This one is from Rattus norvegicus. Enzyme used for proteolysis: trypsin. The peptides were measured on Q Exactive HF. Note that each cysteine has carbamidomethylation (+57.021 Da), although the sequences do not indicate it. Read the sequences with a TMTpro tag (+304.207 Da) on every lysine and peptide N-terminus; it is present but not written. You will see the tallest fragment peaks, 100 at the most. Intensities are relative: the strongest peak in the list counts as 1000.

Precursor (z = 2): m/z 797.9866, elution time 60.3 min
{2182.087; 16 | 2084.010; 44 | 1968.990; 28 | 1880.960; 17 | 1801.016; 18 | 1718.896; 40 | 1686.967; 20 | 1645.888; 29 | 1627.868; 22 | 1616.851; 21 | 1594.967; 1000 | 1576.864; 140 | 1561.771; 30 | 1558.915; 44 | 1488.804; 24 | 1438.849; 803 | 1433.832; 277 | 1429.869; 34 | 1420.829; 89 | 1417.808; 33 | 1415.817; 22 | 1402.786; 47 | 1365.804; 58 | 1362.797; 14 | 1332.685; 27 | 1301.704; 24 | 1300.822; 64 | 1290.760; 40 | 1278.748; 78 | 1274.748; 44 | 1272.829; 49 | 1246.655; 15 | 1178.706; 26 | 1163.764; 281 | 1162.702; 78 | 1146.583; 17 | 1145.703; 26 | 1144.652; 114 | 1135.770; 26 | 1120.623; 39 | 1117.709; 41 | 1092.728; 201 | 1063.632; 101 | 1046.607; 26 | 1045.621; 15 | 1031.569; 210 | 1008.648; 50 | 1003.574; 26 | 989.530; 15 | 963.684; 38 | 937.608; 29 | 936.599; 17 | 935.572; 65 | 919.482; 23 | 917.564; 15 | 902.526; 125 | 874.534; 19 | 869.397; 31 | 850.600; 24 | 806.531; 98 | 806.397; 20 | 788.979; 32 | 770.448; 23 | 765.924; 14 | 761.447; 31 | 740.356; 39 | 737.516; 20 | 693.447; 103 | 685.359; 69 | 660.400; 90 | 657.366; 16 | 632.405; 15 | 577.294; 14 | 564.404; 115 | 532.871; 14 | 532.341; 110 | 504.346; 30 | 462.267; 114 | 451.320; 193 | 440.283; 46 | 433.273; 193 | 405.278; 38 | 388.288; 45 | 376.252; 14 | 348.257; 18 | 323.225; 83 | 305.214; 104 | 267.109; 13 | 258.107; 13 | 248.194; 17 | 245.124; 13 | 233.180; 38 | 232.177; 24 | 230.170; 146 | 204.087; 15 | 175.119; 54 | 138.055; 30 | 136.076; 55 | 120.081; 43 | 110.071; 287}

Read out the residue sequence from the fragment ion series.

The 2+ precursor ion, m/z 797.9866, has neutral mass 1593.959 Da.

y ions: C-terminus first, starting mass water plus a proton (19.018):
y1 451.320: +432.302 = K(+304.21)
y2 564.404: +113.084 = L/I
y3 693.447: +129.043 = E
y4 806.531: +113.084 = L/I
y5 935.572: +129.041 = E
y6 1063.632: +128.060 = Q
y7 1162.702: +99.070 = V
The gap from the last y ion to the whole peptide (MH+) is 432.26, which corresponds to Q with the terminal +304.21

Here is the b series, read from the N-terminus and starting from a proton (1.007):
b1 433.273: +432.266 = Q with the terminal +304.21
b2 532.341: +99.068 = V
b3 660.400: +128.059 = Q
b5 902.526: +242.126 = possibly E + L/I (order not shown)
b6 1031.569: +129.043 = E
b7 1144.652: +113.083 = L/I
Last b ion to whole peptide (MH+, less water): 432.30 = K(+304.21)

Sequence matched: QVQELELK (theoretical mass 1593.959 Da). Telling L from I takes more than these masses.

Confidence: confident
Labelled peaks:
305.214	cleaved tag
405.278	a1
433.273	b1
451.320	y1
504.346	a2
532.341	b2
564.404	y2
632.405	a3
660.400	b3
693.447	y3
788.979	precursor-H2O 2+
806.531	y4
874.534	a5
902.526	b5
917.564	y5-H2O
935.572	y5
1003.574	a6
1031.569	b6
1045.621	y6-H2O
1046.607	y6-NH3
1063.632	y6
1144.652	b7
1162.702	y7
1594.967	precursor